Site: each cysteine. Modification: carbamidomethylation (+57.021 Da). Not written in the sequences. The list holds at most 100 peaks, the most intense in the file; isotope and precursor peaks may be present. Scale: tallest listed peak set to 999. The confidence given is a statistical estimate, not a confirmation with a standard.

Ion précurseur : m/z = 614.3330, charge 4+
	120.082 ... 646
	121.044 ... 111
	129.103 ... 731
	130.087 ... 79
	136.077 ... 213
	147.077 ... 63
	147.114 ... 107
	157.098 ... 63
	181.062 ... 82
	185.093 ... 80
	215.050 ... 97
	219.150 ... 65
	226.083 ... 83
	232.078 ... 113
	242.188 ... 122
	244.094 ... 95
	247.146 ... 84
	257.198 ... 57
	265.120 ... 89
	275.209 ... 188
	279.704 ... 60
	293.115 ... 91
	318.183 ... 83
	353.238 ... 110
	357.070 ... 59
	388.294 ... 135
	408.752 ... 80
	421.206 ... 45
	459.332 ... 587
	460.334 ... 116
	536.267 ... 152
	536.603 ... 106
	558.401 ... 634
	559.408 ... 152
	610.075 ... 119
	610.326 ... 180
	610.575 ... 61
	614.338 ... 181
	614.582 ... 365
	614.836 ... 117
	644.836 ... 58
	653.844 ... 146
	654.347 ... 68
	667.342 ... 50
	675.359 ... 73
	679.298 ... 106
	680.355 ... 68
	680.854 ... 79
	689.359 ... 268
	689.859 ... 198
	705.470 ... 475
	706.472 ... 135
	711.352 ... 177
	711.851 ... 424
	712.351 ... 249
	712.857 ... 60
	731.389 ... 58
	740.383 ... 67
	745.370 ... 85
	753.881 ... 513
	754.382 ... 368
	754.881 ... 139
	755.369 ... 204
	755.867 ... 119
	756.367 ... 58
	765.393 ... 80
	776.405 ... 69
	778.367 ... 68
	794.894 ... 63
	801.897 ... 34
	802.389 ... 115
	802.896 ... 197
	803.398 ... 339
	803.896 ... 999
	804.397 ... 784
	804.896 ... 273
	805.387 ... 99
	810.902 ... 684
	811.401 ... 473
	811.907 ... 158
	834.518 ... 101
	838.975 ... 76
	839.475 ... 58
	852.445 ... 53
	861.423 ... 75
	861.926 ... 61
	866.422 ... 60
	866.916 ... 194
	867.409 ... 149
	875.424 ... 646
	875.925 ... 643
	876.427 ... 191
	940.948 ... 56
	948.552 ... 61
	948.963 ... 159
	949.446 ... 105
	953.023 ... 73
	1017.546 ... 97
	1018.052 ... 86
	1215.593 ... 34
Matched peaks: y1 at 147.11, y2 at 275.21, y3 at 388.29, y4 at 459.33, y5 at 558.40, y5 2+ at 279.70, y6 at 705.47, y6 2+ at 353.24, y7 at 834.52, y8 at 948.55, y15 2+ at 838.98, y17 2+ at 953.02, y18 2+ at 1017.55, b3 at 421.21, b5 at 679.30, b6 at 778.37, b11 2+ at 653.84, b12 2+ at 689.36, b13 2+ at 753.88, b14 2+ at 810.90, b15 2+ at 875.42, b16 2+ at 948.96, y1-H2O at 129.10, y1-NH3 at 130.09, y2-H2O at 257.20, y7-H2O 2+ at 408.75, b11-H2O 2+ at 644.84, b12-H2O 2+ at 680.36, b13-NH3 2+ at 745.37, b14-H2O 2+ at 801.90, b14-NH3 2+ at 802.39, b15-H2O 2+ at 866.42, b15-NH3 2+ at 866.92, prec-NH3 4+ at 610.08, int FV-CO at 219.15, int EN-H2O at 226.08, int LK at 242.19, int EN at 244.09, int FV at 247.15, int YE-CO at 265.12, int YE at 293.12, int FVA at 318.18, imm(F) at 120.08, imm(Y) at 136.08, y4 iso1 at 460.33, y5 iso1 at 559.41, prec-NH3 4+ iso1 at 610.33, prec-NH3 4+ iso2 at 610.58, b11 2+ iso1 at 654.35, b12-H2O 2+ iso1 at 680.85, b12 2+ iso1 at 689.86, y6 iso1 at 706.47, b13 2+ iso1 at 754.38, b13 2+ iso2 at 754.88, b14-NH3 2+ iso1 at 802.90, b14-NH3 2+ iso2 at 803.40, b14 2+ iso1 at 811.40, b14 2+ iso2 at 811.91, y15 2+ iso1 at 839.48, b15 2+ iso1 at 875.93, b15 2+ iso2 at 876.43, y18 2+ iso1 at 1018.05
Best candidate: KYEEEVSLRATAENEFVALKK (0.99)
Monoisotopic mass: 2453.2802 Da | Bonds covered: 14 of 20 | Order not shown by the fragments: K1-E3, S7-T11

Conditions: The sample was sourced from Homo sapiens. Enzyme used for proteolysis: trypsin. Fragmentation type: HCD.